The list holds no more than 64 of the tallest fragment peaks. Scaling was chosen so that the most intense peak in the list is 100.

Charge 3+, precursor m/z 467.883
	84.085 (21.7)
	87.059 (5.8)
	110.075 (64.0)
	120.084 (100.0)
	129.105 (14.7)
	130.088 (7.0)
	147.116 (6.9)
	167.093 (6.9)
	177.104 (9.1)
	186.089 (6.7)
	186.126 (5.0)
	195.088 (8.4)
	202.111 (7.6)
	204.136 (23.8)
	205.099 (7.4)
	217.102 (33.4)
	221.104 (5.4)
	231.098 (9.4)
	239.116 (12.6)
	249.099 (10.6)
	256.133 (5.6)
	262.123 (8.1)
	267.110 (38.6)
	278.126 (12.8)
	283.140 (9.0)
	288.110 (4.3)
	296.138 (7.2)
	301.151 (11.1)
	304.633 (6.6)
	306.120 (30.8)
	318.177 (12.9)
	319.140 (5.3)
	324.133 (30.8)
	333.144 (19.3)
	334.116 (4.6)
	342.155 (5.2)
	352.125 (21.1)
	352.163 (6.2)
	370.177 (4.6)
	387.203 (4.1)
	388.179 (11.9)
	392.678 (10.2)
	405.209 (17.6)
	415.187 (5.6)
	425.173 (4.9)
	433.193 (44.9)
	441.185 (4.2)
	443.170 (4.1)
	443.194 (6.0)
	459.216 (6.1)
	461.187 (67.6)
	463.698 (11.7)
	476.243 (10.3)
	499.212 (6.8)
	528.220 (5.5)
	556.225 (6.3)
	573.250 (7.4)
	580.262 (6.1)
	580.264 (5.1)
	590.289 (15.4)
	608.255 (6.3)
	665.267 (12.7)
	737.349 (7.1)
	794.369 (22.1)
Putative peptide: HEGHFGFNASNGK
Assignment confidence: 99%
Modifications: none
Elemental formula: C61H84N20O19
Intensity explained: 69%
Organism: Helicobacter pylori
Observed mass: 1400.627 Da
Stretches of unproven order: H1-E2, G12-K13
Annotation:
	84.085 (21.7) (?)
	87.059 (5.8) (?)
	110.075 (64.0) (?)
	120.084 (100.0) (Imm-F)
	129.105 (14.7) (?)
	130.088 (7.0) (y1-17)
	147.116 (6.9) (?)
	167.093 (6.9) (int. GH-28)
	177.104 (9.1) (int. FG-28)
	186.089 (6.7) (int. NA)
	186.126 (5.0) (y2-18)
	195.088 (8.4) (int. GH)
	202.111 (7.6) (?)
	204.136 (23.8) (y2)
	205.099 (7.4) (int. FG)
	217.102 (33.4) (?)
	221.104 (5.4) (?)
	231.098 (9.4) (b4^2)
	239.116 (12.6) (a2)
	249.099 (10.6) (b2-18)
	256.133 (5.6) (?)
	262.123 (8.1) (?)
	267.110 (38.6) (b2)
	278.126 (12.8) (?)
	283.140 (9.0) (?)
	288.110 (4.3) (?)
	296.138 (7.2) (a3)
	301.151 (11.1) (y3-17)
	304.633 (6.6) (b5^2)
	306.120 (30.8) (b3-18)
	318.177 (12.9) (y3)
	319.140 (5.3) (int. GFN)
	324.133 (30.8) (b3)
	333.144 (19.3) (b6^2)
	334.116 (4.6) (?)
	342.155 (5.2) (int. GHF)
	352.125 (21.1) (?)
	352.163 (6.2) (int. FGF)
	370.177 (4.6) (?)
	387.203 (4.1) (y4-18)
	388.179 (11.9) (y4-17)
	392.678 (10.2) (?)
	405.209 (17.6) (y4)
	415.187 (5.6) (?)
	425.173 (4.9) (?)
	433.193 (44.9) (a4)
	441.185 (4.2) (?)
	443.170 (4.1) (b4-18)
	443.194 (6.0) (?)
	459.216 (6.1) (y5-17)
	461.187 (67.6) (b4)
	463.698 (11.7) (b8^2)
	476.243 (10.3) (y5)
	499.212 (6.8) (b9^2)
	528.220 (5.5) (?)
	556.225 (6.3) (?)
	573.250 (7.4) (?)
	580.262 (6.1) (a5)
	580.264 (5.1) (?)
	590.289 (15.4) (y6)
	608.255 (6.3) (b5)
	665.267 (12.7) (b6)
	737.349 (7.1) (y7)
	794.369 (22.1) (y8)

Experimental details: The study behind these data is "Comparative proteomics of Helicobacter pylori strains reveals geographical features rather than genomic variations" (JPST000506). Bacterial cell lysates digested with trypsin, with phosphopeptide analysis; LC-MS/MS on Q Exactive and TripleTOF 5600 instruments. The sample: organism: Helicobacter pylori. The peptides result from digestion with trypsin.